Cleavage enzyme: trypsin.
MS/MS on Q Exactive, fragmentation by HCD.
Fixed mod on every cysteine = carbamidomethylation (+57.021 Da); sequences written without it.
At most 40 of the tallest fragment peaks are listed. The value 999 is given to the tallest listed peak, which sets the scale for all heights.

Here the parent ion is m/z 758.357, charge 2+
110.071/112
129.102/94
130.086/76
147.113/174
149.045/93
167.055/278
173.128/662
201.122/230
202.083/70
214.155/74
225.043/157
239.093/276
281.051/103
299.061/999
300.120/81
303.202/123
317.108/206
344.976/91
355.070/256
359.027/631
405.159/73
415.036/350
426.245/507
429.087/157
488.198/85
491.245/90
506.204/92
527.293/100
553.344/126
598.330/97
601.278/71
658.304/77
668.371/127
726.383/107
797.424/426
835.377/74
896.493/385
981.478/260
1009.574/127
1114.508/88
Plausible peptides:
  SLSNDW[Oxidation]EDHLGVK (prob. 0.75)
  something else (prob. 0.25)
Observed mass: 1514.699 Da
Explained peaks: imm. H = 110.07, y1-18 = 129.10, y1-17 = 130.09, y1 = 147.11, a2 = 173.13, b2 = 201.12, y3 = 303.20, internal SND = 317.11, y8-18^2+ = 491.25, y5 = 553.34, y11^2+ = 658.30, y6 = 668.37, y7 = 797.42, y8-18 = 981.48, y9 = 1114.51